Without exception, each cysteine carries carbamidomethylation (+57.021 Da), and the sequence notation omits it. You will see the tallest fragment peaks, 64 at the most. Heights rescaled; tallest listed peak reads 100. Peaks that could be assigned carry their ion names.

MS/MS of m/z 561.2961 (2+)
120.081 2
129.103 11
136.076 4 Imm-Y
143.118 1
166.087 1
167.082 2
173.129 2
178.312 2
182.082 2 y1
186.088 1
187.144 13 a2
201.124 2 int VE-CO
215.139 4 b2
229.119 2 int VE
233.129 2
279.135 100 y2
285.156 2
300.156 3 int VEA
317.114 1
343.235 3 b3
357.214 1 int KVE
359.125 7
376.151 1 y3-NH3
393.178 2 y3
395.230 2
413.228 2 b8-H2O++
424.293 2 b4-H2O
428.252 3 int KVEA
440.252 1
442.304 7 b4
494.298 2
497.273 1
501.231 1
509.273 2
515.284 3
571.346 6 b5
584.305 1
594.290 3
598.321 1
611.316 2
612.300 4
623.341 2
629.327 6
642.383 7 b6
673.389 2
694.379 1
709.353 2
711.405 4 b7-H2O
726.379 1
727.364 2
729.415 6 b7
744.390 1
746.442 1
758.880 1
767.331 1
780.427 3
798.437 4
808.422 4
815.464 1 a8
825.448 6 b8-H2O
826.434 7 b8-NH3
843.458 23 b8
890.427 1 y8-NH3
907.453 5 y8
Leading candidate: TLKVEASNPY
Est. probability: 99%
Backbone bonds with an ion: 8 of 9
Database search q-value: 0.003
Protein: Cadherin-6 (CDH6, P55285)
Measured neutral mass: 1120.578 Da
Order not shown by the fragments: T1-L2

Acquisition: Taxonomy: Homo sapiens. Sample details: method: Orbitrap Fusion Lumos, chymotrypsin digest, EThcD. Cleaved with chymotrypsin. Tandem mass spectra were obtained by HCD.